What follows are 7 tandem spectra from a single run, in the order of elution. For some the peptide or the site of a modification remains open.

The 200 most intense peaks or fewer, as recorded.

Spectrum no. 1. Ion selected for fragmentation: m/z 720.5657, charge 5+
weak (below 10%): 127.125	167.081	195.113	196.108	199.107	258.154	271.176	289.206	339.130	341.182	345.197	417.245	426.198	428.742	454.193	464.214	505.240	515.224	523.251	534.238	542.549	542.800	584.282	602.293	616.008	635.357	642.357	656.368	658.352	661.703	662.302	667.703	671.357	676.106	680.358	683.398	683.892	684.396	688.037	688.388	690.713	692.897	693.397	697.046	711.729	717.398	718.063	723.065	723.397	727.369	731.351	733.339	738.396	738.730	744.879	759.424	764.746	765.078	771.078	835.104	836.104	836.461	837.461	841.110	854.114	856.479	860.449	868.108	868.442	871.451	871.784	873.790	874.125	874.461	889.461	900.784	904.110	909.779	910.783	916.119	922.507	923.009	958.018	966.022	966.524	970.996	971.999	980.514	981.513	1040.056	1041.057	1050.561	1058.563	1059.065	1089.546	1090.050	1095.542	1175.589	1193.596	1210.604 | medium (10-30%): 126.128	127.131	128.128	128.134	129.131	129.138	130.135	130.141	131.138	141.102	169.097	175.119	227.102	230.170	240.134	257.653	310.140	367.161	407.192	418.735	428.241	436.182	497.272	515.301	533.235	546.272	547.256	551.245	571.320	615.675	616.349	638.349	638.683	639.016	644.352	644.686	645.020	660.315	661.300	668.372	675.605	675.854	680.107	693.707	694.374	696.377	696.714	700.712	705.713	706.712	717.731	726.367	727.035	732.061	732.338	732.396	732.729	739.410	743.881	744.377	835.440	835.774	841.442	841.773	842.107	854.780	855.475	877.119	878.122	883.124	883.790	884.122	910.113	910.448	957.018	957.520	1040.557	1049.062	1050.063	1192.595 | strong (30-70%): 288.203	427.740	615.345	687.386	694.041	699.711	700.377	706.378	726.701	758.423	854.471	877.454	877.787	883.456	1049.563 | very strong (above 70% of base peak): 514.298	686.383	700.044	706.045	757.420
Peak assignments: 175.119 (y1) | 288.203 (y2) | 417.245 (y3) | 514.298 (y4) | 257.653 (y4++) | 615.345 (y5) | 686.383 (y6) | 757.420 (y7) | 854.471 (y8) | 427.740 (y8++) | 1210.604 (y12) | 345.197 (b1) | 547.256 (b3) | 661.300 (b4) | 732.338 (b5) | 658.352 (b8++) | 743.881 (b10++) | 922.507 (b11++) | 271.176 (y2-NH3) | 497.272 (y4-NH3) | 668.372 (y6-H2O) | 739.410 (y7-H2O) | 836.461 (y8-H2O) | 418.735 (y8-H2O++) | 980.514 (y10-H2O) | 1095.542 (y11-H2O) | 1192.595 (y12-H2O) | 957.018 (b12-H3PO4++) | 1049.062 (b14-H3PO4++) | 1089.546 (b14-NH3++) | 240.134 (int. PAA) | 310.140 (int. PPD) | 341.182 (int. PAAT) | 367.161 (int. PPDG) | 407.192 (int. PPPD) | 454.193 (int. PPDGS) | 464.214 (int. PPPDG) | 551.245 (int. PPPDGS) | 230.170 (tag ion) | 126.128 (tag reporter) | 127.125 (tag reporter) | 127.131 (tag reporter) | 128.128 (tag reporter) | 128.134 (tag reporter) | 129.131 (tag reporter) | 129.138 (tag reporter) | 130.135 (tag reporter) | 130.141 (tag reporter) | 131.138 (tag reporter) | 258.154 (y4++ 13C) | 289.206 (y2 13C) | 428.241 (y8++ 13C) | 428.742 (y8++ 13C2) | 515.301 (y4 13C) | 616.349 (y5 13C) | 662.302 (b4 13C) | 687.386 (y6 13C) | 688.388 (y6 13C2) | 733.339 (b5 13C) | 744.377 (b10++ 13C) | 744.879 (b10++ 13C2) | 758.423 (y7 13C) | 759.424 (y7 13C2) | 837.461 (y8-H2O 13C) | 855.475 (y8 13C) | 856.479 (y8 13C2) | 923.009 (b11++ 13C) | 957.520 (b12-H3PO4++ 13C) | 958.018 (b12-H3PO4++ 13C2) | 981.513 (y10-H2O 13C) | 1049.563 (b14-H3PO4++ 13C) | 1050.063 (b14-H3PO4++ 13C2) | 1050.561 (b14-H3PO4++ 13C3) | 1090.050 (b14-NH3++ 13C) | 1193.596 (y12-H2O 13C)
Best candidate: [TMT6plex]-N[Deamidated]SDNAPEK[TMT6plex]GNK[TMT6plex]S[Phospho]PSPPPDGSPAATPEIR (medium); alternatively [TMT6plex]-NSDN[Deamidated]APEK[TMT6plex]GNK[TMT6plex]S[Phospho]PSPPPDGSPAATPEIR (very low)

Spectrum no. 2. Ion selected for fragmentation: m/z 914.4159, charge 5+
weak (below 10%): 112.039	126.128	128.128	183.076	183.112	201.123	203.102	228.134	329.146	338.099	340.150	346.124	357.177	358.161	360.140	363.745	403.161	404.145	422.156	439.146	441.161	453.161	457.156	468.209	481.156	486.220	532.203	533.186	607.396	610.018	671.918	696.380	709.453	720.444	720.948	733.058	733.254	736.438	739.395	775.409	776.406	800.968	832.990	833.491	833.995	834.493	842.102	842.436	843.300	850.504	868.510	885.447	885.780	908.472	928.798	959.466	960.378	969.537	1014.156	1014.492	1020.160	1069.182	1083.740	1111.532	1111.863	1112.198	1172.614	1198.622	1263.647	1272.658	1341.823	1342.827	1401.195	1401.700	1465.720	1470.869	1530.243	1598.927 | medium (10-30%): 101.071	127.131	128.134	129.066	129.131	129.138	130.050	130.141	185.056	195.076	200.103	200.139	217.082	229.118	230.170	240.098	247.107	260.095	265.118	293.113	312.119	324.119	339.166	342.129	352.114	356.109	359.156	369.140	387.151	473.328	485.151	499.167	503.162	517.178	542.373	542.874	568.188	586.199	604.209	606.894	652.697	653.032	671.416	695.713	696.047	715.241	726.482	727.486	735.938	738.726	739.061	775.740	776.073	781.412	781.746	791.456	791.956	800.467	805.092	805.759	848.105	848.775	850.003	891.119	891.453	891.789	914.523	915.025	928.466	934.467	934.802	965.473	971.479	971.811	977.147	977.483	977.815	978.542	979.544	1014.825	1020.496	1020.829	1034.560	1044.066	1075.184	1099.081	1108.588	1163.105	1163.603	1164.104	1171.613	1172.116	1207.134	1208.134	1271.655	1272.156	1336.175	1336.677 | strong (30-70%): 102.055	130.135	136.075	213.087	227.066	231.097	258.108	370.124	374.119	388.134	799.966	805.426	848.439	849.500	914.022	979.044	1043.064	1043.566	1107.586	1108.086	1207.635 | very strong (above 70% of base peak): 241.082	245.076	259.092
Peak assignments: 473.328 (y2) | 726.482 (y4) | 363.745 (y4++) | 1083.740 (y5) | 542.373 (y5++) | 606.894 (y6++) | 1341.823 (y7) | 671.416 (y7++) | 832.990 (y10++) | 868.510 (y11++) | 709.453 (y4-NH3) | 101.071 (Q immonium) | 102.055 (E immonium) | 230.170 (tag ion) | 126.128 (tag reporter) | 127.131 (tag reporter) | 128.128 (tag reporter) | 128.134 (tag reporter) | 129.131 (tag reporter) | 129.138 (tag reporter) | 130.135 (tag reporter) | 130.141 (tag reporter) | 542.874 (y5++ 13C) | 607.396 (y6++ 13C) | 671.918 (y7++ 13C) | 727.486 (y4 13C) | 833.491 (y10++ 13C) | 833.995 (y10++ 13C2) | 834.493 (y10++ 13C3) | 1342.827 (y7 13C)
Best candidate: [TMT6plex]-M[Oxidation]S[Phospho]DEETEQVEEEAQEEEVQEEAPEPEEK[TMT6plex]PRPK[TMT6plex] (low); alternatively [TMT6plex]-M[Oxidation]SDEET[Phospho]EQVEEEAQEEEVQEEAPEPEEK[TMT6plex]PRPK[TMT6plex] (very low)
Too few site-determining ions to place the modification firmly.

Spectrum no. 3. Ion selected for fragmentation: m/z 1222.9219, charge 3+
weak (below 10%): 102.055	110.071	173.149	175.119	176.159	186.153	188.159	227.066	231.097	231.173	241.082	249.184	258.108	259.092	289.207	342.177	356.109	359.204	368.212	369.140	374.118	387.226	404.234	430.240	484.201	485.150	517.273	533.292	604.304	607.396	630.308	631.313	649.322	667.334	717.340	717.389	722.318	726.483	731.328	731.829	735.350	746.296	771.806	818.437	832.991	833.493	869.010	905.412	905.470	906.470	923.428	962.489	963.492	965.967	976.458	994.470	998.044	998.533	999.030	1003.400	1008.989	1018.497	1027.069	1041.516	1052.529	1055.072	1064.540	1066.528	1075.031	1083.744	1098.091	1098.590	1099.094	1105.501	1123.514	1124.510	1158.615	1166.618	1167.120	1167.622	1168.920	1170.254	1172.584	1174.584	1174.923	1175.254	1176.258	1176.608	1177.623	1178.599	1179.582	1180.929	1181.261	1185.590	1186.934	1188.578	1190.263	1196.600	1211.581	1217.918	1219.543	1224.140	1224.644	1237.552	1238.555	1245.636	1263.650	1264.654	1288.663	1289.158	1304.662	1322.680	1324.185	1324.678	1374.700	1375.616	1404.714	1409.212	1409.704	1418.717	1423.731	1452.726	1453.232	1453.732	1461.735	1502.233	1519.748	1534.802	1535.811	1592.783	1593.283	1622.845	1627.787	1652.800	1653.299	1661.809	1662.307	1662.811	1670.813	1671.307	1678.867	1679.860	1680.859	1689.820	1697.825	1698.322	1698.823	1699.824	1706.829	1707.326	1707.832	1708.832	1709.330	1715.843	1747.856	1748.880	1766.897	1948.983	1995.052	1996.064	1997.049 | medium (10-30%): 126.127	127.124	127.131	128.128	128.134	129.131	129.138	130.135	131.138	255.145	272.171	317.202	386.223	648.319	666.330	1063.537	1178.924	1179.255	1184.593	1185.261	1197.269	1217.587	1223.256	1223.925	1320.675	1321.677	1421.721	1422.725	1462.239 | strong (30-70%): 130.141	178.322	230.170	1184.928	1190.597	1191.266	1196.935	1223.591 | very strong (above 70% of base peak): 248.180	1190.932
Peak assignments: 175.119 (y1) | 272.171 (y2) | 359.204 (y3) | 430.240 (y4) | 517.273 (y5) | 604.304 (y6) | 717.389 (y7) | 818.437 (y8) | 905.470 (y9) | 962.489 (y10) | 1063.537 (y11) | 1263.650 (y13) | 1320.675 (y14) | 1421.721 (y15) | 1534.802 (y16) | 923.428 (y19++) | 255.145 (y2-NH3) | 342.177 (y3-NH3) | 1158.615 (y12-H2O) | 1245.636 (y13-H2O) | 102.055 (E immonium) | 110.071 (H immonium) | 230.170 (tag ion) | 126.127 (tag reporter) | 127.124 (tag reporter) | 127.131 (tag reporter) | 128.128 (tag reporter) | 128.134 (tag reporter) | 129.131 (tag reporter) | 129.138 (tag reporter) | 130.135 (tag reporter) | 130.141 (tag reporter) | 131.138 (tag reporter) | 231.173 (tag ion 13C) | 906.470 (y9 13C) | 963.492 (y10 13C) | 1064.540 (y11 13C) | 1264.654 (y13 13C) | 1321.677 (y14 13C) | 1322.680 (y14 13C2) | 1422.725 (y15 13C) | 1423.731 (y15 13C2) | 1535.811 (y16 13C)
Best candidate: [TMT6plex]-ARSSFDSSTAENHSLSGS[Phospho]LTGSLTGSTLSSASPR isolated at M+2 (very low); alternatively [TMT6plex]-ARSSFDSSTAENHSLS[Phospho]GSLTGSLTGSTLSSASPR isolated at M+2 (very low); alternatively [TMT6plex]-ARSSFDSSTAENHS[Phospho]LSGSLTGSLTGSTLSSASPR isolated at M+2 (very low); alternatively [TMT6plex]-ARSSFDS[Phospho]STAENHSLSGSLTGSLTGSTLSSASPR isolated at M+2 (very low)
Too few site-determining ions to place the modification firmly.

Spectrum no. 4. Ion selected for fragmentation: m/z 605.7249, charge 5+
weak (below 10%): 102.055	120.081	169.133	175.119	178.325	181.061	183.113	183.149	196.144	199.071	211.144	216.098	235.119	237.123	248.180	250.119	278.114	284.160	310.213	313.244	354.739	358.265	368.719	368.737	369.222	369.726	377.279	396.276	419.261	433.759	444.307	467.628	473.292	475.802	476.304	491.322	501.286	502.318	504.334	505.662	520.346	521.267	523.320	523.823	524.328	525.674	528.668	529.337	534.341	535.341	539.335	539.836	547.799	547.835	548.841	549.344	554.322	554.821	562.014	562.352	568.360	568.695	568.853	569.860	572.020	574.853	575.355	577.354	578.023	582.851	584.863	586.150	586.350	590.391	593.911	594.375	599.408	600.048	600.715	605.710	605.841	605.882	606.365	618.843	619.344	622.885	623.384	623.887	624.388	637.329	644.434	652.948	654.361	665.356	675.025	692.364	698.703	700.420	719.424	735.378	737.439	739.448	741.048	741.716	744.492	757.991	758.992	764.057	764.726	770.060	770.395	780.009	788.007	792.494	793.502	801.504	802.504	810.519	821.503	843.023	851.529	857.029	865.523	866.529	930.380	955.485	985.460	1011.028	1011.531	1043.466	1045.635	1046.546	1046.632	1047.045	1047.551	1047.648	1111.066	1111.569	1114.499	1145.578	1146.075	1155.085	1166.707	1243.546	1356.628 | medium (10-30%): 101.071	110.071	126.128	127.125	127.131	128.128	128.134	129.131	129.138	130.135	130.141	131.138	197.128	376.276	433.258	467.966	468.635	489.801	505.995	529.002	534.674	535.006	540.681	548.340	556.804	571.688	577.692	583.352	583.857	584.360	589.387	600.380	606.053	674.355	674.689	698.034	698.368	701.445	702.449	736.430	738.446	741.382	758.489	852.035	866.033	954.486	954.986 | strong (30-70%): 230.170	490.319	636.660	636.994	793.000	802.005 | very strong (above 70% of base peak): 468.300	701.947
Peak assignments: 376.276 (y1) | 490.319 (y2) | 589.387 (y3) | 358.265 (b1) | 599.408 (b3) | 368.737 (b4++) | 433.258 (b5++) | 489.801 (b6++) | 554.322 (b7++) | 618.843 (b8++) | 654.361 (b9++) | 954.486 (b14++) | 636.660 (b14+++) | 1011.028 (b15++) | 674.355 (b15+++) | 1046.546 (b16++) | 698.034 (b16+++) | 1111.066 (b17++) | 741.048 (b17+++) | 770.060 (b18+++) | 473.292 (y2-NH3) | 700.420 (y4-NH3) | 1145.578 (b18-H2O++) | 1146.075 (b18-NH3++) | 101.071 (Q immonium) | 102.055 (E immonium) | 110.071 (H immonium) | 230.170 (tag ion) | 126.128 (tag reporter) | 127.125 (tag reporter) | 127.131 (tag reporter) | 128.128 (tag reporter) | 128.134 (tag reporter) | 129.131 (tag reporter) | 129.138 (tag reporter) | 130.135 (tag reporter) | 130.141 (tag reporter) | 131.138 (tag reporter) | 377.279 (y1 13C) | 433.759 (b5++ 13C) | 491.322 (y2 13C) | 554.821 (b7++ 13C) | 590.391 (y3 13C) | 619.344 (b8++ 13C) | 636.994 (b14+++ 13C) | 637.329 (b14+++ 13C2) | 674.689 (b15+++ 13C) | 675.025 (b15+++ 13C2) | 698.368 (b16+++ 13C) | 698.703 (b16+++ 13C2) | 741.382 (b17+++ 13C) | 741.716 (b17+++ 13C2) | 770.395 (b18+++ 13C) | 954.986 (b14++ 13C) | 955.485 (b14++ 13C2) | 1011.531 (b15++ 13C) | 1047.045 (b16++ 13C) | 1047.551 (b16++ 13C2) | 1111.569 (b17++ 13C)
Best candidate: [TMT6plex]-KIQHELEEAEERADIAESQVNK[TMT6plex] (very low); alternatively K[TMT6plex]IQHELEEAEERADIAESQVNK[TMT6plex] (very low); alternatively K[TMT6plex]LQHELEEAEERADIAESQVNK[TMT6plex] (very low)

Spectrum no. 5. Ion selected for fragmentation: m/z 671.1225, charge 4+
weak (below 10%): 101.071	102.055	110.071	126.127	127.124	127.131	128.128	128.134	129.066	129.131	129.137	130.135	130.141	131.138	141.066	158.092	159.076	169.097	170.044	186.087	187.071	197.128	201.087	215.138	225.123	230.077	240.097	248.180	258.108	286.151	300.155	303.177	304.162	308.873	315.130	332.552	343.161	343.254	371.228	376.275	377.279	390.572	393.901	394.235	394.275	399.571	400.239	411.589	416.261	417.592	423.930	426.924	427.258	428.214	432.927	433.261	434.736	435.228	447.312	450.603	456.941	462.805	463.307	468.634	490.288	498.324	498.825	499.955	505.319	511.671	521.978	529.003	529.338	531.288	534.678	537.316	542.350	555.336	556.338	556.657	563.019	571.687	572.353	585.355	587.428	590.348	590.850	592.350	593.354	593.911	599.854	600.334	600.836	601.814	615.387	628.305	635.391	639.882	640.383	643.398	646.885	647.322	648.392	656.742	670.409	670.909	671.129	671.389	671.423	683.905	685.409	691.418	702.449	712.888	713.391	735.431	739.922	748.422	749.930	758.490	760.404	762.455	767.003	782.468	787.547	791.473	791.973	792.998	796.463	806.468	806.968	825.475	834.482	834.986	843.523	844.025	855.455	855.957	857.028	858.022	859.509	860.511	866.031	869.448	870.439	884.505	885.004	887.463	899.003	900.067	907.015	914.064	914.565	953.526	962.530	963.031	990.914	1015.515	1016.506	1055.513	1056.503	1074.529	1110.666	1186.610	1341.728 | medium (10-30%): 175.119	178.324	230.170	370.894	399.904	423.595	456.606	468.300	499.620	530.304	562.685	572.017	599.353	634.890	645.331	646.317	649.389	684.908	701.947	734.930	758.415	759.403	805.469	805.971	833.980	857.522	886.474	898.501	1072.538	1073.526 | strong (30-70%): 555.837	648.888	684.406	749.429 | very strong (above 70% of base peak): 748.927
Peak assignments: 175.119 (y1) | 303.177 (y2) | 416.261 (y3) | 530.304 (y4) | 645.331 (y5) | 758.415 (y6) | 886.474 (y7) | 1015.515 (y8) | 1072.538 (y9) | 587.428 (b1) | 787.547 (b2) | 394.275 (b2++) | 462.805 (b3++) | 308.873 (b3+++) | 498.324 (b4++) | 332.552 (b4+++) | 1110.666 (b5) | 555.837 (b5++) | 370.894 (b5+++) | 599.353 (b6++) | 399.904 (b6+++) | 648.888 (b7++) | 432.927 (b7+++) | 684.406 (b8++) | 456.606 (b8+++) | 748.927 (b9++) | 499.620 (b9+++) | 805.469 (b10++) | 537.316 (b10+++) | 833.980 (b11++) | 898.501 (b12++) | 962.530 (b13++) | 158.092 (y1-NH3) | 286.151 (y2-NH3) | 628.305 (y5-NH3) | 869.448 (y7-NH3) | 434.736 (y7-H2O++) | 435.228 (y7-NH3++) | 1055.513 (y9-NH3) | 870.439 (y16-H2O++) | 590.348 (b6-H2O++) | 639.882 (b7-H2O++) | 739.922 (b9-H2O++) | 796.463 (b10-H2O++) | 953.526 (b13-H2O++) | 159.076 (int. AD-CO) | 187.071 (int. AD) | 201.087 (int. AE) | 230.077 (int. DN) | 240.097 (int. EQ-H2O) | 258.108 (int. EQ) | 300.155 (int. VAE) | 315.130 (int. GEQ) | 343.161 (int. IDN) | 428.214 (int. LGEQ) | 101.071 (Q immonium) | 102.055 (E immonium) | 110.071 (H immonium) | 230.170 (tag ion) | 126.127 (tag reporter) | 127.124 (tag reporter) | 127.131 (tag reporter) | 128.128 (tag reporter) | 128.134 (tag reporter) | 129.131 (tag reporter) | 129.137 (tag reporter) | 130.135 (tag reporter) | 130.141 (tag reporter) | 131.138 (tag reporter) | 371.228 (b5+++ 13C) | 400.239 (b6+++ 13C) | 433.261 (b7+++ 13C) | 456.941 (b8+++ 13C) | 463.307 (b3++ 13C) | 498.825 (b4++ 13C) | 499.955 (b9+++ 13C) | 556.338 (b5++ 13C) | 590.850 (b6-H2O++ 13C) | 599.854 (b6++ 13C) | 640.383 (b7-H2O++ 13C) | 649.389 (b7++ 13C) | 684.908 (b8++ 13C) | 685.409 (b8++ 13C2) | 749.429 (b9++ 13C) | 749.930 (b9++ 13C2) | 805.971 (b10++ 13C) | 806.468 (b10++ 13C2) | 806.968 (b10++ 13C3) | 834.482 (b11++ 13C) | 834.986 (b11++ 13C2) | 899.003 (b12++ 13C) | 963.031 (b13++ 13C)
Best candidate: [TMT6plex]-K[TMT6plex]K[Lactyl]HADSVAELGEQIDNLQR (medium)

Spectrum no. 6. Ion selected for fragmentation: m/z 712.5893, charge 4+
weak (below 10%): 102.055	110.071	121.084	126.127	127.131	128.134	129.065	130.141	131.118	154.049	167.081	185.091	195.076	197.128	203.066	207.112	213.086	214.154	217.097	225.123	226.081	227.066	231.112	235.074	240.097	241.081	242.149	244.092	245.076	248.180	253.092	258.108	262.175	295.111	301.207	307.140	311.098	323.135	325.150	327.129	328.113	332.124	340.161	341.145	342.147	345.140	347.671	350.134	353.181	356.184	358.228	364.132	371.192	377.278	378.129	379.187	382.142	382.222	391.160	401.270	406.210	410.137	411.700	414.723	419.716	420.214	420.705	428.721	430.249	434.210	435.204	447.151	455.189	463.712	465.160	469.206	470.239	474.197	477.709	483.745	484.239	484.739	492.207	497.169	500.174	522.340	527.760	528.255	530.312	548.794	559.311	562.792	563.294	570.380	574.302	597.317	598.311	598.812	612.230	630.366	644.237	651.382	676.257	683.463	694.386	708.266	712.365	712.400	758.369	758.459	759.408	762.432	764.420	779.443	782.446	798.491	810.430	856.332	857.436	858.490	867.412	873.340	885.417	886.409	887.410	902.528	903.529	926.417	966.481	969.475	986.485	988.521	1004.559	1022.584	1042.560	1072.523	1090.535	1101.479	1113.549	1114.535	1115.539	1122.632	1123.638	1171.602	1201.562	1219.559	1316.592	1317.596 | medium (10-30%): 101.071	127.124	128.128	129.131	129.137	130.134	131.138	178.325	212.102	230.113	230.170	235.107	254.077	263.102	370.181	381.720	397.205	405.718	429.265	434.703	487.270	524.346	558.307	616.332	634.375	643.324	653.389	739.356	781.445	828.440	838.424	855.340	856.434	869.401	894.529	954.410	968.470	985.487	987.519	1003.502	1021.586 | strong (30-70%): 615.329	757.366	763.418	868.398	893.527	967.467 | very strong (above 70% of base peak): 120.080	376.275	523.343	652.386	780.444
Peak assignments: 376.275 (y1) | 523.343 (y2) | 262.175 (y2++) | 652.386 (y3) | 780.444 (y4) | 893.527 (y5) | 1021.586 (y6) | 1122.632 (y7) | 301.207 (b1) | 430.249 (b2) | 487.270 (b3) | 574.302 (b4) | 855.340 (b6) | 954.410 (b7) | 1101.479 (b8) | 634.375 (y3-H2O) | 762.432 (y4-H2O) | 763.418 (y4-NH3) | 381.720 (y4-H2O++) | 1004.559 (y6-NH3) | 643.324 (b5-H3PO4) | 757.366 (b6-H3PO4) | 856.434 (b7-H3PO4) | 1003.502 (b8-H3PO4) | 1090.535 (b9-H3PO4) | 926.417 (a7) | 207.112 (int. FS-CO) | 212.102 (int. QT-H2O) | 214.154 (int. QI-CO) | 217.097 (int. FS-H2O) | 230.113 (int. QT) | 235.074 (int. SM[Oxidation]) | 235.107 (int. FS) | 240.097 (int. QE-H2O) | 242.149 (int. QI) | 244.092 (int. DQ) | 258.108 (int. QE) | 263.102 (int. FD) | 295.111 (int. M[Oxidation]F) | 327.129 (int. DQT-H2O) | 345.140 (int. DQT) | 353.181 (int. IQE-H2O) | 364.132 (int. FSM[Oxidation]-H2O) | 371.192 (int. IQE) | 382.142 (int. FSM[Oxidation]) | 391.160 (int. FDQ) | 410.137 (int. M[Oxidation]FD) | 492.207 (int. FDQT) | 497.169 (int. SM[Oxidation]FD) | 101.071 (Q immonium) | 102.055 (E immonium) | 120.080 (F immonium) | 230.170 (tag ion) | 126.127 (tag reporter) | 127.124 (tag reporter) | 127.131 (tag reporter) | 128.128 (tag reporter) | 128.134 (tag reporter) | 129.131 (tag reporter) | 129.137 (tag reporter) | 130.134 (tag reporter) | 130.141 (tag reporter) | 131.138 (tag reporter) | 121.084 (F immonium 13C) | 377.278 (y1 13C) | 382.222 (y4-H2O++ 13C) | 524.346 (y2 13C) | 653.389 (y3 13C) | 758.369 (b6-H3PO4 13C) | 764.420 (y4-NH3 13C) | 781.445 (y4 13C) | 782.446 (y4 13C2) | 857.436 (b7-H3PO4 13C) | 894.529 (y5 13C) | 1022.584 (y6 13C) | 1123.638 (y7 13C)
Best candidate: [TMT6plex]-AEGSS[Phospho]NVFSM[Oxidation]FDQTQIQEFK[TMT6plex] (fairly high); alternatively [TMT6plex]-AEGS[Phospho]SNVFSM[Oxidation]FDQTQIQEFK[TMT6plex] (very low)
Too few site-determining ions to place the modification firmly.
Theoretical neutral mass: 2846.3240 Da
Backbone bonds with an ion: 14 of 19
Order not fixed by the main ion series: S5-N6, S9-Q13

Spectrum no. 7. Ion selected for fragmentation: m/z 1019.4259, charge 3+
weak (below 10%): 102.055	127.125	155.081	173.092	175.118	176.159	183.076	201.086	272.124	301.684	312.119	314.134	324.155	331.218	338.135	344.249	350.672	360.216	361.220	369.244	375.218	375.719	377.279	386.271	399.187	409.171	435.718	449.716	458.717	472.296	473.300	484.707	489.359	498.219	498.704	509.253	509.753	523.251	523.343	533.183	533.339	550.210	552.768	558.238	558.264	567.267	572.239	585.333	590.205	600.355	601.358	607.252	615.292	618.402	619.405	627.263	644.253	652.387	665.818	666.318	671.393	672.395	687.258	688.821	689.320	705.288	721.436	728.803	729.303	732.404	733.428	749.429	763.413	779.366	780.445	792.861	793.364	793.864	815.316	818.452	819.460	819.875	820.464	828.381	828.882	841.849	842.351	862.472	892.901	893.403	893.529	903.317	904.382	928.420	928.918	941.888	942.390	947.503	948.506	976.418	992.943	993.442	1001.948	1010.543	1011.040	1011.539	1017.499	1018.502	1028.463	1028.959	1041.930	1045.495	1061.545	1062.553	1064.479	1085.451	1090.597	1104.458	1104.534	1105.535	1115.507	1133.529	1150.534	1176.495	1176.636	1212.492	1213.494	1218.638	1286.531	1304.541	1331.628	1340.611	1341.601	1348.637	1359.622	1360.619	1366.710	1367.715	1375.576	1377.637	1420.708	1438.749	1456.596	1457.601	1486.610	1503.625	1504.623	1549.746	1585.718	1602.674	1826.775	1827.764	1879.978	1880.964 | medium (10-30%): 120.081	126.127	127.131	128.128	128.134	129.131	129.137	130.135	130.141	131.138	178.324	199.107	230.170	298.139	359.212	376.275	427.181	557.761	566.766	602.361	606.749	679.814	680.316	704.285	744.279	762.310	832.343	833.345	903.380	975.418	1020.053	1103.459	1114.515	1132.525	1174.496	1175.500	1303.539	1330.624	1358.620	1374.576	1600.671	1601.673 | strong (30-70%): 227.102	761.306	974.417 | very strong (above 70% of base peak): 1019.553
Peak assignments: 175.118 (y1) | 550.210 (y4) | 704.285 (y6) | 761.306 (y7) | 832.343 (y8) | 903.380 (y9) | 974.417 (y10) | 1103.459 (y11) | 1174.496 (y12) | 1303.539 (y13) | 1374.576 (y14) | 1503.625 (y15) | 1600.671 (y16) | 1826.775 (y18) | 386.271 (b1) | 533.339 (b2) | 350.672 (b3++) | 498.704 (b5++) | 572.239 (b6++) | 1456.596 (b9) | 728.803 (b9++) | 841.849 (b11++) | 941.888 (b13++) | 1041.930 (b15++) | 533.183 (y4-NH3) | 590.205 (y5-NH3) | 687.258 (y6-NH3) | 744.279 (y7-NH3) | 815.316 (y8-NH3) | 1085.451 (y11-H2O) | 602.361 (b3-H3PO4) | 301.684 (b3-H3PO4++) | 749.429 (b4-H3PO4) | 375.218 (b4-H3PO4++) | 449.716 (b5-H3PO4++) | 1045.495 (b6-H3PO4) | 523.251 (b6-H3PO4++) | 1132.525 (b7-H3PO4) | 1212.492 (b7-H2O) | 566.766 (b7-H3PO4++) | 606.749 (b7-H2O++) | 615.292 (b8-H3PO4++) | 1358.620 (b9-H3PO4) | 679.814 (b9-H3PO4++) | 792.861 (b11-H3PO4++) | 828.381 (b12-H3PO4++) | 892.901 (b13-H3PO4++) | 928.420 (b14-H3PO4++) | 992.943 (b15-H3PO4++) | 1028.463 (b16-H3PO4++) | 155.081 (int. GP) | 173.092 (int. EA-CO) | 183.076 (int. EA-H2O) | 199.107 (int. PE-CO) | 201.086 (int. EA) | 227.102 (int. PE) | 272.124 (int. AEA) | 298.139 (int. PEA) | 314.134 (int. SPE) | 324.155 (int. PEP) | 427.181 (int. EPEA) | 498.219 (int. PEAEA) | 627.263 (int. PEAEAQ[Deamidated]) | 102.055 (E immonium) | 120.081 (F immonium) | 230.170 (tag ion) | 126.127 (tag reporter) | 127.125 (tag reporter) | 127.131 (tag reporter) | 128.128 (tag reporter) | 128.134 (tag reporter) | 129.131 (tag reporter) | 129.137 (tag reporter) | 130.135 (tag reporter) | 130.141 (tag reporter) | 131.138 (tag reporter) | 375.719 (b4-H3PO4++ 13C) | 567.267 (b7-H3PO4++ 13C) | 607.252 (b7-H2O++ 13C) | 680.316 (b9-H3PO4++ 13C) | 705.288 (y6 13C) | 729.303 (b9++ 13C) | 762.310 (y7 13C) | 793.364 (b11-H3PO4++ 13C) | 793.864 (b11-H3PO4++ 13C2) | 828.882 (b12-H3PO4++ 13C) | 833.345 (y8 13C) | 842.351 (b11++ 13C) | 893.403 (b13-H3PO4++ 13C) | 904.382 (y9 13C) | 928.918 (b14-H3PO4++ 13C) | 942.390 (b13++ 13C) | 975.418 (y10 13C) | 976.418 (y10 13C2) | 993.442 (b15-H3PO4++ 13C) | 1028.959 (b16-H3PO4++ 13C) | 1104.458 (y11 13C) | 1133.529 (b7-H3PO4 13C) | 1175.500 (y12 13C) | 1176.495 (y12 13C2) | 1213.494 (b7-H2O 13C) | 1304.541 (y13 13C) | 1359.622 (b9-H3PO4 13C) | 1360.619 (b9-H3PO4 13C2) | 1375.576 (y14 13C) | 1457.601 (b9 13C) | 1504.623 (y15 13C) | 1601.673 (y16 13C) | 1602.674 (y16 13C2) | 1827.764 (y18 13C)
Best candidate: [TMT6plex]-RFS[Phospho]FC[Methylthio]FSPEPEAEAQ[Deamidated]AAAGPGPC[Methylthio]ER (fairly high)
Theoretical neutral mass: 3055.2577 Da
Backbone bonds with an ion: 19 of 24
Order not fixed by the main ion series: F4-C5, P8-E9, P20-G21, P22-E24

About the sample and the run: Sample organism: Mus musculus. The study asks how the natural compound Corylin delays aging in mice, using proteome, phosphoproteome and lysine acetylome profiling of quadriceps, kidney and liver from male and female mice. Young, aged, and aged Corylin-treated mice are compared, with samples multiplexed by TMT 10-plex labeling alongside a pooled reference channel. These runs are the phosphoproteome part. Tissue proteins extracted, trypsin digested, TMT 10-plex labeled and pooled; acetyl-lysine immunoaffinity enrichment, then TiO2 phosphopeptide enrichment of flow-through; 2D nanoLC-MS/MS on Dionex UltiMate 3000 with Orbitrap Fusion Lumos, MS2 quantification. Conditions of this sample: strain: C57BL/6J; material: quadriceps muscle; extract: TiO2 phosphopeptide enrichment (acetyl-lysine flow-through); sex: female; mixed groups: young, aged, aged + Corylin, pooled reference. Protein digestion was performed with trypsin. Which instrument? Orbitrap Fusion Lumos.